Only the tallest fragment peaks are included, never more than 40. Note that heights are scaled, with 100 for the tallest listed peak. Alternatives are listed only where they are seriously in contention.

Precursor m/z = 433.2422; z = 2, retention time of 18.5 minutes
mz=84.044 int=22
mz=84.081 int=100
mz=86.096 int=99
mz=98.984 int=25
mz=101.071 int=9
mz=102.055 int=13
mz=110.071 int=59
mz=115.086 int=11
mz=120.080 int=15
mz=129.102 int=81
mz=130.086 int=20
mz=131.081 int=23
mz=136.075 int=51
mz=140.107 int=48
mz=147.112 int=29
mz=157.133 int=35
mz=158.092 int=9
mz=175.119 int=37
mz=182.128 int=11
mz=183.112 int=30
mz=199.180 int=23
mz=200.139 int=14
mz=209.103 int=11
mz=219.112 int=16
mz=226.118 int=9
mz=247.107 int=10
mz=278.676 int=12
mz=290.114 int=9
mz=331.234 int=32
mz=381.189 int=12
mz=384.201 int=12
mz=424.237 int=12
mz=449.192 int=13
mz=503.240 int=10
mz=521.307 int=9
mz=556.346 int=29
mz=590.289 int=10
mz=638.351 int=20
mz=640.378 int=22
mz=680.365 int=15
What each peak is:
| m/z | ion |
|---|---|
| 84.04 | immonium Q-17 |
| 84.08 | immonium K-17 |
| 101.07 | a1 |
| 129.10 | y1-18 |
| 130.09 | y1-17 |
| 136.08 | immonium Y |
| 147.11 | y1 |
| 200.14 | a2 |
| 331.23 | y2 |
| 424.24 | precursor-18(2+) |
| 638.35 | y5 |
Putative peptide: QVGSYK(prop)K (prob. 0.65)
Observed mass: 864.470 Da

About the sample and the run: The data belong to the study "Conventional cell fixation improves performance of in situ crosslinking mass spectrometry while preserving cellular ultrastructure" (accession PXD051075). Species listed for the study: Escherichia coli and Homo sapiens. Conditions of this sample: strain: A549; material: cells; treatment: 4% formaldehyde fixation; dose: 1 mM labeling reagent; time: 30 min labeling; medium: Ham's F-12K with 10% FBS. Proteolytic enzyme: trypsin. Instrument = Orbitrap Eclipse; fragmentation = HCD.